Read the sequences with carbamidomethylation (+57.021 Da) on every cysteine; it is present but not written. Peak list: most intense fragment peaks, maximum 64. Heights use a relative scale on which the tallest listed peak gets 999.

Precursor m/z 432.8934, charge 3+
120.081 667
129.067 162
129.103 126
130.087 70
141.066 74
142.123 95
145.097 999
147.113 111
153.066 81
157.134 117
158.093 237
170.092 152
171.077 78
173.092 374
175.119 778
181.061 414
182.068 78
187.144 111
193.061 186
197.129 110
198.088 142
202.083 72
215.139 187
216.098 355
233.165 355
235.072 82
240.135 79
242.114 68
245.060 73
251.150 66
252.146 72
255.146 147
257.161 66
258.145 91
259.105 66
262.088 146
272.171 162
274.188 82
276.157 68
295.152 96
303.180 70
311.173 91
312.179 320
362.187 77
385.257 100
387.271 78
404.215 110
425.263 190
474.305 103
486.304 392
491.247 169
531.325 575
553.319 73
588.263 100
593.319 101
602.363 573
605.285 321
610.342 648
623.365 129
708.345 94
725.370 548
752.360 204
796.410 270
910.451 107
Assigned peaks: 175.119 = y1 +R, 312.179 = y2 +H, 425.263 = y3 +I, 553.319 = y4 +Q, 610.342 = y5 +G, 725.370 = y6 +N[Deamidated], 796.410 = y7 +A, 910.451 = y8 +N, 173.092 = b2 +TA, 158.093 = y1-NH3, 295.152 = y2-NH3, 593.319 = y5-NH3, 708.345 = y6-NH3, 145.097 = a2
Plausible peptides:
1) TAITNAN[Deamidated]GQIHR (confidence 99%)
Intensity explained: 37%
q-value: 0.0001
Protein's organism: Proteus mirabilis
Observed mass: 1295.658 Da

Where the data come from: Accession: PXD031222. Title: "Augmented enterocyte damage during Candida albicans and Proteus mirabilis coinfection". The study covers Candida albicans and Proteus mirabilis HI4320. Recorded for this sample: strain: HI4320; medium: KBM cell culture medium; treatment: none (unconditioned medium); time: 5 h. The peptides result from digestion with trypsin. Run on Q Exactive HF.